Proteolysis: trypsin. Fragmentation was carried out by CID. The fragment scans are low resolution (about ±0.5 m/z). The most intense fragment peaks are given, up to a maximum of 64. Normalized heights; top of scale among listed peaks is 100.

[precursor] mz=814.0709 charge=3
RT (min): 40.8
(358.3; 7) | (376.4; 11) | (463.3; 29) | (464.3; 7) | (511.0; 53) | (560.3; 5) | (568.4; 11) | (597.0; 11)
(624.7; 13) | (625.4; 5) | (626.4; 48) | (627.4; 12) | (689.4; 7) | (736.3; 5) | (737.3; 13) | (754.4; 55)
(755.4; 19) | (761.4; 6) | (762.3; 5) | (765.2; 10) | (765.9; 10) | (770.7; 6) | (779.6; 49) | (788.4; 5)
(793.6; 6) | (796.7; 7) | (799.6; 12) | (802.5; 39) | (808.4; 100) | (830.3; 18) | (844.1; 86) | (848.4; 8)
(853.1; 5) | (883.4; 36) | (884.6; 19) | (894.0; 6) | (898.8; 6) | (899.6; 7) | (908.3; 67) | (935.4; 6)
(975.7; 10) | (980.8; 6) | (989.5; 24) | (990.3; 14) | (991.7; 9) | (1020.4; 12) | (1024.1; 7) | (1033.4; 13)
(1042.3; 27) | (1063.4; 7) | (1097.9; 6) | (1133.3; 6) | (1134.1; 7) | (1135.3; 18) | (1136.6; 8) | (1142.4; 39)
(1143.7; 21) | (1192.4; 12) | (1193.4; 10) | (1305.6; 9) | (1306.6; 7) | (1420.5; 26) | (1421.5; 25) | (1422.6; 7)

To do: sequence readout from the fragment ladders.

The precursor m/z of 814.0709 at charge 3+ translates to a neutral mass of 2439.191 Da.

y ladder (C-terminus first), start = water + proton (19.018):
y1 376.4: +357.4 = K(+229.16)
y2 463.3: +86.9 = S
y3 626.4: +163.1 = Y
y4 754.4: +128.0 = Q
y5 883.4: +129.0 = E
y6 1020.4: +137.0 = H
y7 1135.3: +114.9 = D
Intact peptide (MH+) less the final y ion: 1304.9 = unidentified residues

With a proton (1.007) as the starting point, the b ladder from the N-terminus reads:
b? 560.3: +559.3 = unidentified residues
b? 761.4: +201.1 = a gap, perhaps N + S
b? 848.4: +87.0 = S
b? 935.4: +87.0 = S
b? 1063.4: +128.0 = Q
b? 1192.4: +129.0 = E
b? 1305.6: +113.2 = L/I
b? 1420.5: +114.9 = D

Together the steps give [559.3 Da][201.1 Da]SSQELDHEQYSK[+229.1629], with each open stretch written as its mass. Each L may be isoleucine.

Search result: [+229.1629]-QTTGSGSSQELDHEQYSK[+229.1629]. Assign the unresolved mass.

559.3: [+229.1629]-QTT, 559.317 by calculation
201.1: GSG, 201.075 by calculation
Calculated mass 2439.192 Da; observed 2439.191 Da.

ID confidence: very strong, 99%
Assignments:
376.4	y1
463.3	y2
464.3	y2 isotope
511.0	y6^2+
560.3	b3
568.4	y7^2+
597.0	b10^2+
624.7	y8^2+
626.4	y3
627.4	y3 isotope
736.3	y4-H2O
737.3	y4-NH3
754.4	y4
755.4	y4 isotope
761.4	b6
779.6	b13^2+
796.7	y11^2+
808.4	precursor-H2O^3+
830.3	b7-H2O
844.1	b14^2+
848.4	b7
883.4	y5
898.8	b15-H2O^2+
908.3	b15^2+
935.4	b8
989.5	b16^2+
991.7	y16^2+
1020.4	y6
1024.1	b17-H2O^2+
1042.3	y17^2+
1063.4	b9
1135.3	y7
1192.4	b10
1193.4	b10 isotope
1305.6	b11
1306.6	b11 isotope
1420.5	b12
1421.5	b12 isotope